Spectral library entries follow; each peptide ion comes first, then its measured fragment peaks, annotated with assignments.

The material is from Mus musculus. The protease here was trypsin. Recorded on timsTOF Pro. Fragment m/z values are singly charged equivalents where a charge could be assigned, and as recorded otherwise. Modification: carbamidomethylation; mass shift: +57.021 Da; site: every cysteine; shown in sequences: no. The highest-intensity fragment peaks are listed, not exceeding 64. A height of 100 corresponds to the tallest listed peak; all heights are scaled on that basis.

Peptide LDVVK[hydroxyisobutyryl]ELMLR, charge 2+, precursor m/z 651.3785
1301.752/100 "p"
875.503/70 "y_6"
661.369/55 "y_5"
974.559/22 "y_7"
1300.642/22
1074.648/22
1303.615/20
532.327/19 "y_4"
419.243/18 "y_3"
975.583/18
328.188/17 "b_3"
1073.635/14 "y_8"
664.372/12
288.203/9 "y_2"
641.386/9 "b_5"
427.254/8 "b_4"
642.374/8 "p-H2O 2+"
229.118/7 "b_2"
488.296/7
791.439/7
443.247/6 "VK[hydroxyisobutyryl]E internal"
594.833/6 "y_9 2+"
542.318/6 "VVK[hydroxyisobutyryl]E internal"
873.527/6
559.269/6
427.295/5
415.723/5
487.792/5 "y_7 2+"
671.361/5
631.373/5
972.546/4
714.430/4
874.549/4
551.790/4
961.578/4
956.558/4 "y_7-H2O"
524.777/4
356.199/4
692.328/4
380.840/4
799.407/3
596.362/3
529.324/3
1089.655/3
601.868/3
696.341/3
1189.648/3
760.441/3
987.605/3
785.446/3
876.350/3
720.350/3
1068.660/3
884.536/3
358.155/3
730.374/3
752.417/3 "b_6-H2O"
906.387/3
890.561/3
444.782/3
916.491/3
753.318/3
1016.577/3
1188.661/3 "y_9"
Reliability: 90%